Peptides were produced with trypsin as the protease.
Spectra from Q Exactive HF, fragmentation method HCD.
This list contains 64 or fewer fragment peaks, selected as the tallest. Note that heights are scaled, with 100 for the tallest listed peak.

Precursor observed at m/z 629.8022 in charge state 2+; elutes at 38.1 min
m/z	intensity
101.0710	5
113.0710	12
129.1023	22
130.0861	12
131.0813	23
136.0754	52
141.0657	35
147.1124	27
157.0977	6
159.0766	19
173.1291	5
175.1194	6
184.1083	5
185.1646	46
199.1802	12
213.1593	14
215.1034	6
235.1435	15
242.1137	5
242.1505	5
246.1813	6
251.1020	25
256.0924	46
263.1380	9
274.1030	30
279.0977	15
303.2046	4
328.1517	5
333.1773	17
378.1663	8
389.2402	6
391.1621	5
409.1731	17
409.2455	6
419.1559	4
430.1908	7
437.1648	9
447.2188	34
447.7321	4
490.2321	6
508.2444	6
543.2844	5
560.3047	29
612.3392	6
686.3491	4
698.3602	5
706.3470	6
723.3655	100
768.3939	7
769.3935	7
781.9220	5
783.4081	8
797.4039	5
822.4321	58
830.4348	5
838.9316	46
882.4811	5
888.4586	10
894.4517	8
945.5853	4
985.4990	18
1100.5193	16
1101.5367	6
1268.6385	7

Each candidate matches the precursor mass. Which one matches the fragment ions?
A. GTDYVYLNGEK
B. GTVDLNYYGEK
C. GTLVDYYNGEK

A
b and y ion matches: 11 for A, 4 for B and 5 for C.

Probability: 0.99
Explained peaks:
y(1)-H2O: 129.1023
y(1)-NH3: 130.0861
a(2): 131.0813
imm(Y): 136.0754
b(2)-H2O: 141.0657
y(1): 147.1124
b(2): 159.0766
int. YV-CO: 235.1435
int. DY-CO: 251.1020
b(3)-H2O: 256.0924
int. YV: 263.1380
b(3): 274.1030
int. DY: 279.0977
y(3): 333.1773
int. DYV: 378.1663
a(4): 409.1731
b(4)-H2O: 419.1559
y(4)-NH3: 430.1908
b(4): 437.1648
y(4): 447.2188
y(5): 560.3047
y(6)-NH3: 706.3470
y(6): 723.3655
y(7): 822.4321
y(8): 985.4990
y(9): 1100.5193